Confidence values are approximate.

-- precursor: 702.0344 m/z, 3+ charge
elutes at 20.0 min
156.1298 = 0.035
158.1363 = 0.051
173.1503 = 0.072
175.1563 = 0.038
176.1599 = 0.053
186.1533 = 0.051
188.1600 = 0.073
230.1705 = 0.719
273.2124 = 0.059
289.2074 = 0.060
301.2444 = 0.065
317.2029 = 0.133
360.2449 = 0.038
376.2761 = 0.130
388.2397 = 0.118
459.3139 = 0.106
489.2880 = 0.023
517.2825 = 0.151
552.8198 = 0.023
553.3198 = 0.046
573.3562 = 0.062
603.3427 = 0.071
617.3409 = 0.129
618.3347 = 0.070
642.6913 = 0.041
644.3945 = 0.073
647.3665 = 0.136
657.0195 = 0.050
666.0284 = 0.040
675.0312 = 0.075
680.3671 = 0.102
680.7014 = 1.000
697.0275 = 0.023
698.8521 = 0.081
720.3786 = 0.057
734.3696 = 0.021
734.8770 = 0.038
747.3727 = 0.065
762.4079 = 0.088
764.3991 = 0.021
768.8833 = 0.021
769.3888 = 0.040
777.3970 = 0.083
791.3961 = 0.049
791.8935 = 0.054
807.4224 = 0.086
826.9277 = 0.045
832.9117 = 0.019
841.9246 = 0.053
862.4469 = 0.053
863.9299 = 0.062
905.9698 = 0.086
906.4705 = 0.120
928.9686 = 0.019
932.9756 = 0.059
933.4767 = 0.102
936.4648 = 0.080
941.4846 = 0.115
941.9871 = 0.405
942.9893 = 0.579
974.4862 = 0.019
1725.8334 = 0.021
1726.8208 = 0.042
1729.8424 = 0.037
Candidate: [TMT6plex]-SAETEK[TMT6plex]EM[Dioxidation]ANM[Oxidation]K[TMT6plex]
Est. probability: 0.90
Precursor error: +0.8 ppm
Explained intensity: 51%
Neutral mass: 2103.081 Da
Peak annotations:
156.1298 = 0.035 "n/a"
158.1363 = 0.051 "n/a"
173.1503 = 0.072 "n/a"
175.1563 = 0.038 "n/a"
176.1599 = 0.053 "n/a"
186.1533 = 0.051 "n/a"
188.1600 = 0.073 "n/a"
230.1705 = 0.719 "tag ion"
273.2124 = 0.059 "n/a"
289.2074 = 0.060 "a1"
301.2444 = 0.065 "n/a"
317.2029 = 0.133 "b1"
360.2449 = 0.038 "a2"
376.2761 = 0.130 "y1"
388.2397 = 0.118 "b2"
459.3139 = 0.106 "y2-CH4SO"
489.2880 = 0.023 "a3"
517.2825 = 0.151 "b3"
552.8198 = 0.023 "b6^2"
553.3198 = 0.046 "n/a"
573.3562 = 0.062 "y3-CH4SO"
603.3427 = 0.071 "n/a"
617.3409 = 0.129 "b7^2"
618.3347 = 0.070 "b4"
642.6913 = 0.041 "n/a"
644.3945 = 0.073 "y4-CH4SO"
647.3665 = 0.136 "n/a"
657.0195 = 0.050 "n/a"
666.0284 = 0.040 "n/a"
675.0312 = 0.075 "n/a"
680.3671 = 0.102 "n/a"
680.7014 = 1.000 "precursor-CH4SO^3"
697.0275 = 0.023 "n/a"
698.8521 = 0.081 "b8^2"
720.3786 = 0.057 "n/a"
734.3696 = 0.021 "b9^2"
734.8770 = 0.038 "y8-H2O^2"
747.3727 = 0.065 "b5"
762.4079 = 0.088 "n/a"
764.3991 = 0.021 "n/a"
768.8833 = 0.021 "n/a"
769.3888 = 0.040 "n/a"
777.3970 = 0.083 "n/a"
791.3961 = 0.049 "b10^2"
791.8935 = 0.054 "b10^2 13C"
807.4224 = 0.086 "y5-CH4SO"
826.9277 = 0.045 "n/a"
832.9117 = 0.019 "n/a"
841.9246 = 0.053 "n/a"
862.4469 = 0.053 "n/a"
863.9299 = 0.062 "n/a"
905.9698 = 0.086 "n/a"
906.4705 = 0.120 "n/a"
928.9686 = 0.019 "n/a"
932.9756 = 0.059 "n/a"
933.4767 = 0.102 "n/a"
936.4648 = 0.080 "y6-CH4SO"
941.4846 = 0.115 "n/a"
941.9871 = 0.405 "n/a"
942.9893 = 0.579 "n/a"
974.4862 = 0.019 "n/a"
1725.8334 = 0.021 "n/a"
1726.8208 = 0.042 "n/a"
1729.8424 = 0.037 "n/a"

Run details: This sample is of Mus musculus origin. The sample: strain: C57BL/6 background; material: tibialis anterior muscle; health: mixed: healthy and Duchenne muscular dystrophy models; time: 80 weeks of age; multiplexed genotypes: wild type, mdx, mdx52 (3 mice each); fraction: IEF fraction 71. The peptides result from digestion with trypsin. Run on Q Exactive, fragmented with HCD.